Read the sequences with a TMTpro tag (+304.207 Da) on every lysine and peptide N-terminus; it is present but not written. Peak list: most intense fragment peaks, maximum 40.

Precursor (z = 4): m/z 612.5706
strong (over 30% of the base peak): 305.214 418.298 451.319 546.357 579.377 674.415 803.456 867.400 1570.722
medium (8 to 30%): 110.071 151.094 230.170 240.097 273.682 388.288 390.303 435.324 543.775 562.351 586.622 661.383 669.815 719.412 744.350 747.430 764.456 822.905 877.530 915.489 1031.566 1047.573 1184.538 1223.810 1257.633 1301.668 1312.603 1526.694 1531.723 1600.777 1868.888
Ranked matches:
1) LQQELDDATVDLGQQK with a calcium ion in place of two protons (+37.947 Da); the site is not settled (confidence 90%)
Species: Mus musculus | Neutral mass: 2446.253 Da
Ion assignments: 451.319 [y1], 579.377 [y2], 764.456 [y4], 1301.668 [y9], 1531.723 [y11], 822.905 [y12^2], 418.298 [b1], 546.357 [b2], 674.415 [b3], 803.456 [b4], 1031.566 [b6], 1570.722 [b11], 1868.888 [b14], 562.351 [y2-17], 747.430 [y4-17], 390.303 [a1], 305.214 [whole tag]

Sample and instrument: The sample originates from Mus musculus. The sample: strain: C57BL/6J; genotype: wild type; mixed in run: ages 6, 15, 24 and 30 months. The protease used was trypsin. Acquisition was done on Orbitrap Fusion Lumos.